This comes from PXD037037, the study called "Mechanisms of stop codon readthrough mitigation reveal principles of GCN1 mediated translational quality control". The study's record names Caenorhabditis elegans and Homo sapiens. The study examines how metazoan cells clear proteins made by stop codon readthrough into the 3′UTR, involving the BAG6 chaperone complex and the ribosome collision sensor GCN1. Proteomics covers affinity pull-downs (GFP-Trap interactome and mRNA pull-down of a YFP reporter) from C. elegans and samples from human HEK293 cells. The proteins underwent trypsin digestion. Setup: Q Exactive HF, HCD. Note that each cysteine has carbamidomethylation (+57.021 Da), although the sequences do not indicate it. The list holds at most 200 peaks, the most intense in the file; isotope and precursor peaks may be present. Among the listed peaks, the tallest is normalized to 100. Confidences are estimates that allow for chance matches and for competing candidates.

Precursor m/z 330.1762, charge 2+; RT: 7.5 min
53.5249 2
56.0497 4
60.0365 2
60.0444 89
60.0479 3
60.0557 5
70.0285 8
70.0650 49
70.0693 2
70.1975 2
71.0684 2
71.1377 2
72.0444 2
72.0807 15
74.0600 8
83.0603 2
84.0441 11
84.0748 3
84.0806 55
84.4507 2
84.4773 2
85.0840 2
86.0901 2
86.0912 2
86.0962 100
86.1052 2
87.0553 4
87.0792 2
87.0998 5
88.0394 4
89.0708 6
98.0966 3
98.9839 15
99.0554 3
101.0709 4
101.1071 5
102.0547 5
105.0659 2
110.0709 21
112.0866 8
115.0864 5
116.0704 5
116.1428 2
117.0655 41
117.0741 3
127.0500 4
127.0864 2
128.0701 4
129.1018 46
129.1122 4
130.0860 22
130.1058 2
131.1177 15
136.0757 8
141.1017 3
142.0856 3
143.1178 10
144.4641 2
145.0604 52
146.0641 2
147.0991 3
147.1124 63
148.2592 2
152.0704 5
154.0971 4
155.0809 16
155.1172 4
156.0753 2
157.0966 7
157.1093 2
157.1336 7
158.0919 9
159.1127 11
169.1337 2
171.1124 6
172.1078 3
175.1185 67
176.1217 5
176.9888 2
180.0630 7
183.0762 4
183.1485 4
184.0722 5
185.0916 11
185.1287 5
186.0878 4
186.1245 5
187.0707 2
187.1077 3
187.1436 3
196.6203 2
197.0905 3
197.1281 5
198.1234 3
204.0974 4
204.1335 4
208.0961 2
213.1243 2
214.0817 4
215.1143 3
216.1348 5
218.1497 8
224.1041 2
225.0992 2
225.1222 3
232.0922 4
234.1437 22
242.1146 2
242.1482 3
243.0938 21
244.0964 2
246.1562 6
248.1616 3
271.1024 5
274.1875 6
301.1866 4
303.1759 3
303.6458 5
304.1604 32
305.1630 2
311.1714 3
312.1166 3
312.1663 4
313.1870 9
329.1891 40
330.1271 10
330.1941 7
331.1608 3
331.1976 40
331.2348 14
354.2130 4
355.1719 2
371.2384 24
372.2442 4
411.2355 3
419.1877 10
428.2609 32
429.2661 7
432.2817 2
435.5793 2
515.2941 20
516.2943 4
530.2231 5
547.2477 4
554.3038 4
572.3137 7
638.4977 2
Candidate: SGSGPVR 99%
Molecular formula: C26H46N10O10
Monoisotopic mass: 658.3398 Da
Precursor mass error: -3.0 ppm
Share of listed intensity explained: 34%
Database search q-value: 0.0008
Precursor neutral mass: 658.338 Da
Labelled peaks:
y1	175.12
y2	274.19
y3	371.24
y4	428.26
y5	515.29
y6	572.31
b2	145.06
b3	232.09
y1-H2O	157.11
y1-NH3	158.09
y3-NH3	354.21
y4-NH3	411.24
y6-H2O	554.30
b2-H2O	127.05
b3-H2O	214.08
b4-H2O	271.10
a1	60.04
a2	117.07
a3	204.10
SGP-H2O internal	224.10
SGP internal	242.11
imm P	70.07
imm V	72.08
imm R-NH3	112.09
imm R	129.11
imm P isotope	71.07
b2 isotope	146.06
y1 isotope	176.12
y3 isotope	372.24
y4 isotope	429.27
y5 isotope	516.29